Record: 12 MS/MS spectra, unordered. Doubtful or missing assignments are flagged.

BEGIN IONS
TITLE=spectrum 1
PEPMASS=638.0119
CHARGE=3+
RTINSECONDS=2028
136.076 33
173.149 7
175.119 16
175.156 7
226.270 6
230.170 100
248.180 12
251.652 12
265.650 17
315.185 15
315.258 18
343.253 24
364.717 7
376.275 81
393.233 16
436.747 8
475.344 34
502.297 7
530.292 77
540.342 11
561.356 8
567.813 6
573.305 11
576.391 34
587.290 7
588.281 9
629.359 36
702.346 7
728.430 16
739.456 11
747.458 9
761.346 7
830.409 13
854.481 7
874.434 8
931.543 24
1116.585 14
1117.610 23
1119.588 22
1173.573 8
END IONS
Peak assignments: y1 at 376.275, y2 at 475.344, y3 at 576.391, y4 at 739.456, y5 at 854.481, b1 at 393.233, b2 at 530.292, b2^2+ at 265.650, b3 at 629.359, b3^2+ at 315.185, b4 at 728.430, b4^2+ at 364.717, b6^2+ at 436.747, b9 at 1173.573, b9^2+ at 587.290, a2 at 502.297, immonium Y at 136.076, tag ion at 230.170
Ranking:
  (+229.16)-YHVVSGADDYTVK(+229.16) [0.99]
Elemental formula: C81[13C]8H136N18[15N]2O26
Observed mass: 1911.014 Da
Order not shown by the fragments: S5-G6, A7-D8

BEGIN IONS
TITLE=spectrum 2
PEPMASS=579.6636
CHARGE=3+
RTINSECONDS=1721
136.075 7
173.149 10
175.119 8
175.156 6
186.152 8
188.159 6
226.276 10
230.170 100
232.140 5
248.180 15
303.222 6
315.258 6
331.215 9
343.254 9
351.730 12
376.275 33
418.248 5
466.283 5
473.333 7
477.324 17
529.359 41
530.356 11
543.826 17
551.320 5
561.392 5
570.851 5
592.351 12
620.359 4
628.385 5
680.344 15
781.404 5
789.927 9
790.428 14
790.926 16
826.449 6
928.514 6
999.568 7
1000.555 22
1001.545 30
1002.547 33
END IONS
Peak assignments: y1 at 376.275, y3 at 592.351, b2^2+ at 351.730, tag ion at 230.170
Ranking:
  (+229.16)-K(+229.16)DQEWSEK(+229.16) [0.90]
Elemental formula: C69[13C]12H128N15[15N]3O23
Observed mass: 1735.969 Da
Order not shown by the fragments: K1-D2, Q3-W5, S6-E7

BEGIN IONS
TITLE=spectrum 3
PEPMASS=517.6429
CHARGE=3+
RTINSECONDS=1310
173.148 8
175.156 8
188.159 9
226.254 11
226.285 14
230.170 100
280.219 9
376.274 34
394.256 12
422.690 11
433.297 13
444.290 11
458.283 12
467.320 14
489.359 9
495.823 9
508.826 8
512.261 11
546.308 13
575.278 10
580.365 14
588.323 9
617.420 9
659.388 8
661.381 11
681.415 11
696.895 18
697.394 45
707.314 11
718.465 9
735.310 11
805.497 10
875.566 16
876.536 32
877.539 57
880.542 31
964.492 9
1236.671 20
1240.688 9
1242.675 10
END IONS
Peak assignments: y1 at 376.274, y6 at 964.492, b3^2+ at 394.256, b4^2+ at 458.283, b6^2+ at 588.323, tag ion at 230.170
Ranking:
  (+229.16)-K(+229.16)AEQMEK(+229.16) [0.90]
Elemental formula: C59[13C]12H122N13[15N]3O19S
Observed mass: 1549.907 Da
Order not shown by the fragments: A2-E3, M5-E6

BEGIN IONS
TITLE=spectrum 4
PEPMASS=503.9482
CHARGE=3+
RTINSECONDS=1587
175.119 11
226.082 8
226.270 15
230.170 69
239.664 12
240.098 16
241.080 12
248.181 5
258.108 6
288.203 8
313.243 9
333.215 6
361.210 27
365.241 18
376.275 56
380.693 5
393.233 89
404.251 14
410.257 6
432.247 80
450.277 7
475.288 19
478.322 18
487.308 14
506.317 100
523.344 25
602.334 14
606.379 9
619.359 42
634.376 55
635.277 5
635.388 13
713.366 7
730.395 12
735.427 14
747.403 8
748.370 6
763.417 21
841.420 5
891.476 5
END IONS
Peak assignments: y1 at 376.275, y3 at 619.359, b1 at 393.233, b2 at 506.317, b3 at 634.376, b4 at 763.417, b5 at 891.476, y2-18 at 487.308, y3-17 at 602.334, y4-17 at 730.395, a1 at 365.241, a2 at 478.322, a3 at 606.379, a4 at 735.427, int. QE-18 at 240.098, int. QE at 258.108, tag ion at 230.170
Ranking:
  (+229.16)-YIQEQNEK(+229.16) [0.98]
Elemental formula: C61[13C]8H110N14[15N]2O21
Observed mass: 1508.823 Da
Order not shown by the fragments: N6-E7

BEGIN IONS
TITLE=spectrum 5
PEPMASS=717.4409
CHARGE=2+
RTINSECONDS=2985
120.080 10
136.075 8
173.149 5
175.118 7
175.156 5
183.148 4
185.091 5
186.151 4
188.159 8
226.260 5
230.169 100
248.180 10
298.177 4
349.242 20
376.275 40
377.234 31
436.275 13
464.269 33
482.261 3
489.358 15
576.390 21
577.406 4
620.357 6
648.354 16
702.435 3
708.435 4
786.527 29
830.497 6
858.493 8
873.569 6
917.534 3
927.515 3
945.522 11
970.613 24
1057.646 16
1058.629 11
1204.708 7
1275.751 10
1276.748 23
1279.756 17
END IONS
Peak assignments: y1 at 376.275, y2 at 489.358, y3 at 576.390, y5 at 786.527, y7 at 970.613, y8 at 1057.646, b1 at 377.234, b2 at 464.269, b4 at 648.354, b6 at 858.493, b7 at 945.522, b7-18 at 927.515, a1 at 349.242, a2 at 436.275, a4 at 620.357, a6 at 830.497, a7 at 917.534, precursor-18^2+ at 708.435, int. SP at 185.091, int. SPL at 298.177, int. PSPLS at 482.261, immonium F at 120.080, tag ion at 230.169
Ranking:
  (+229.16)-FSPSPLSIK(+229.16) [0.99]
Elemental formula: C62[13C]8H114N12[15N]2O17
Observed mass: 1432.867 Da
Order not shown by the fragments: P3-S4, P5-L6

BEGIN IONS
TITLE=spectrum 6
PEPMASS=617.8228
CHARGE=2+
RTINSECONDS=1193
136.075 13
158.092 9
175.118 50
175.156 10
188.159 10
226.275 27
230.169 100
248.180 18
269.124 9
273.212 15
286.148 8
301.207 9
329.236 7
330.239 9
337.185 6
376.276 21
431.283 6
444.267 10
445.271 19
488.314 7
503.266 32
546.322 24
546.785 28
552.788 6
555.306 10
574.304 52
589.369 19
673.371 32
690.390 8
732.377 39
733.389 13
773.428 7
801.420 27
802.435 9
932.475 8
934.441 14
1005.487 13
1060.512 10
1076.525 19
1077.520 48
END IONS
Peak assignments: y1 at 175.118, y6 at 732.377, y8 at 934.441, b1 at 301.207, b3 at 503.266, b4 at 574.304, b5 at 673.371, b6 at 801.420, b7 at 932.475, b8 at 1060.512, y1-17 at 158.092, y2-17 at 286.148, a1 at 273.212, tag ion at 230.169
Ranking:
  (+229.16)-ASDAVQMQR [0.99]
Elemental formula: C47[13C]4H88N15[15N]O17S
Observed mass: 1233.631 Da
Order not shown by the fragments: S2-D3

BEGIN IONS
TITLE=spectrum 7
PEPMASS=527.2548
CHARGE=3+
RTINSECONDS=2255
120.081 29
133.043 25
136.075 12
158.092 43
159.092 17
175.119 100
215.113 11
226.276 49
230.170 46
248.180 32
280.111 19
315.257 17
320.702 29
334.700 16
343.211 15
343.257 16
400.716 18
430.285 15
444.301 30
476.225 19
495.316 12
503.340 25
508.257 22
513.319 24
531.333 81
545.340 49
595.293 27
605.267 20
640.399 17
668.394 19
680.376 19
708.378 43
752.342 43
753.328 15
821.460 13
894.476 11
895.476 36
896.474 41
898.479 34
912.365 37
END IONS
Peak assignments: y1 at 175.119, y3 at 476.225, y4 at 605.267, y5 at 752.342, y6 at 912.365, b1 at 343.257, b2 at 444.301, b3 at 531.333, b4 at 668.394, b4^2+ at 334.700, y1-17 at 158.092, b3-18 at 513.319, a1 at 315.257, a3 at 503.340, a4 at 640.399, immonium F at 120.081, immonium C(cam) at 133.043, immonium W at 159.092, tag ion at 230.170
Ranking:
  (+229.16)-LTSHC(+57.02)FEWDR [0.99]
Elemental formula: C67[13C]4H103N18[15N]O20S
Observed mass: 1578.743 Da
Order not shown by the fragments: W8-D9

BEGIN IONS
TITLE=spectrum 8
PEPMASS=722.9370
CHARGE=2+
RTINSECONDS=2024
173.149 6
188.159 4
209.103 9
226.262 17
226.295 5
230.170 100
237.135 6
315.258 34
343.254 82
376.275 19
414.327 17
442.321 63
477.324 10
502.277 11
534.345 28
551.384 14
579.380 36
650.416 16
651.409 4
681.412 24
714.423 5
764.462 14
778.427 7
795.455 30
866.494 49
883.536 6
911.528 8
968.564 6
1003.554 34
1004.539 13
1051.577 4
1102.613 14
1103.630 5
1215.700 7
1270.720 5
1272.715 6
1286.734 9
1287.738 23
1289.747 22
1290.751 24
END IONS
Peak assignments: y1 at 376.275, y2 at 477.324, y3 at 534.345, y4 at 681.412, y5 at 795.455, y6 at 866.494, y7 at 1003.554, y7^2+ at 502.277, y8 at 1102.613, b1 at 343.254, b2 at 442.321, b3 at 579.380, b4 at 650.416, b5 at 764.462, b6 at 911.528, y5-17 at 778.427, b8-18 at 1051.577, a1 at 315.258, a2 at 414.327, a3 at 551.384, a6 at 883.536, precursor-17^2+ at 714.423, int. HA at 209.103, int. VH at 237.135, tag ion at 230.170
Ranking:
  (+229.16)-LVHANFGTK(+229.16) [0.99]
Elemental formula: C61[13C]8H111N15[15N]2O16
Observed mass: 1443.859 Da
Order not shown by the fragments: none

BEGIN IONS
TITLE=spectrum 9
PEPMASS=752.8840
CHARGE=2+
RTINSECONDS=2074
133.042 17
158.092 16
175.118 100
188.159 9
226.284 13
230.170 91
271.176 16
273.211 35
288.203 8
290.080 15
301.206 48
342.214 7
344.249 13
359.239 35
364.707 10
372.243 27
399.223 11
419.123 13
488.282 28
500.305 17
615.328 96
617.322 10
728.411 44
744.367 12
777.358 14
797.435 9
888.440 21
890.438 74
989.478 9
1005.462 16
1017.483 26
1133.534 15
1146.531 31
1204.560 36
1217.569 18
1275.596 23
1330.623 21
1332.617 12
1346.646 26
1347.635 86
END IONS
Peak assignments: y1 at 175.118, y2 at 288.203, y3 at 359.239, y4 at 488.282, y5 at 617.322, y6 at 777.358, y7 at 890.438, y8 at 1005.462, y9 at 1133.534, y10 at 1204.560, b1 at 301.206, b2 at 372.243, b3 at 500.305, b4 at 615.328, b5 at 728.411, b6 at 888.440, b7 at 1017.483, b8 at 1146.531, b9 at 1217.569, y1-17 at 158.092, y2-17 at 271.176, y3-17 at 342.214, a1 at 273.211, a2 at 344.249, precursor-17^2+ at 744.367, int. C(+57.02)E at 290.080, int. C(+57.02)EE at 419.123, immonium C(cam) at 133.042, tag ion at 230.170
Ranking:
  (+229.16)-AAQDLC(+57.02)EEALR [0.99]
Elemental formula: C59[13C]4H106N17[15N]O22S
Observed mass: 1503.753 Da
Order not shown by the fragments: none

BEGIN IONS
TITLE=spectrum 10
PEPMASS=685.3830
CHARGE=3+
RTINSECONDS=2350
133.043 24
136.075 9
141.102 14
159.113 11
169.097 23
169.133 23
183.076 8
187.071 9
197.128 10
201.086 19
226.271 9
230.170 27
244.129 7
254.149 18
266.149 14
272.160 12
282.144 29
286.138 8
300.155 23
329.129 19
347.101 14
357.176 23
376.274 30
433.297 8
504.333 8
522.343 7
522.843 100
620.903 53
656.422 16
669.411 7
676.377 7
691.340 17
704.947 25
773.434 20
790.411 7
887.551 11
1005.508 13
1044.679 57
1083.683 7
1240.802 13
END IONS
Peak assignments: y1 at 376.274, y5 at 1044.679, y5^2+ at 522.843, y7 at 1240.802, y7^2+ at 620.903, y8^2+ at 656.422, y9^2+ at 704.947, b2 at 201.086, b3 at 300.155, b4 at 357.176, b2-18 at 183.076, b3-18 at 282.144, a3 at 272.160, int. PA-28 at 141.102, int. PA at 169.097, int. PV-28 at 169.133, int. GE at 187.071, int. PV at 197.128, int. SVG at 244.129, int. PAP at 266.149, int. VGE at 286.138, int. C(+57.02)PA at 329.129, int. GEC(+57.02) at 347.101, int. PVK(+229.16)D at 669.411, immonium C(cam) at 133.043, tag ion at 230.170
Ranking:
  (+42.01)-ASVGEC(+57.02)PAPVPVK(+229.16)DK(+229.16) [0.99]
Elemental formula: C85[13C]8H154N20[15N]2O27S
Observed mass: 2053.127 Da
Order not shown by the fragments: A1-S2, E5-C6, P9-V10, P11-D14

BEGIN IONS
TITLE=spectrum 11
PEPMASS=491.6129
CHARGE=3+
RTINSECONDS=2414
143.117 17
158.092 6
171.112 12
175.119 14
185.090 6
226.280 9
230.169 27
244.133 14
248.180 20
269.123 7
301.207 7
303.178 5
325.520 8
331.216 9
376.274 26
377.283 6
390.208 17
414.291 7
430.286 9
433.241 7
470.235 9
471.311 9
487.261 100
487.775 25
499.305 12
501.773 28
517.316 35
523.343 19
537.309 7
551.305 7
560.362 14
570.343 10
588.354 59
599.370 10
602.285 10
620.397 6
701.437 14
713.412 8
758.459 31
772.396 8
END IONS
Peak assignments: y1 at 175.119, y3 at 303.178, y4 at 390.208, y5 at 487.261, y5^2+ at 244.133, y6 at 602.285, y8 at 772.396, b1 at 331.216, b2 at 430.286, b3 at 517.316, b4 at 588.354, b5 at 701.437, b6 at 758.459, y1-17 at 158.092, y5-17 at 470.235, b3-18 at 499.305, b4-18 at 570.343, a4 at 560.362, int. LG-28 at 143.117, int. LG at 171.112, int. PS at 185.090, tag ion at 230.169
Ranking:
  (+229.16)-TVSALGLDPSGAR [0.99]
Elemental formula: C60[13C]4H110N17[15N]O21
Observed mass: 1471.817 Da
Order not shown by the fragments: G11-A12

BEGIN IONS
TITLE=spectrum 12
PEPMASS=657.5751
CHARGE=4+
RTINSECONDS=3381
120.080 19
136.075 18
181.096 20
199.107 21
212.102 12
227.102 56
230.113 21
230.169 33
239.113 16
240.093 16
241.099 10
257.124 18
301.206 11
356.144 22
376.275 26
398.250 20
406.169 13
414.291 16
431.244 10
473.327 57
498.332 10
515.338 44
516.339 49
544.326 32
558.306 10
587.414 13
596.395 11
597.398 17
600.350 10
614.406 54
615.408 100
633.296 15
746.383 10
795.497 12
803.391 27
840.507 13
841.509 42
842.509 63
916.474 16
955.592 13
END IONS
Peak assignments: y1 at 376.275, immonium F at 120.080, tag ion at 230.169
Ranking:
  (+229.16)-GLFDEEMNEILTDPSDDTK(+229.16) [0.60]
Observed mass: 2626.271 Da

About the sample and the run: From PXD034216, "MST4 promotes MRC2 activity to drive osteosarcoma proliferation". Taxon: Homo sapiens. The sample: strain: SaOS-2; material: osteosarcoma cells; tmt mix: MST4 overexpression and empty vector control, three replicates each. Peptides were generated by digestion with trypsin. Spectra were acquired by HCD fragmentation; the instrument was Orbitrap Fusion.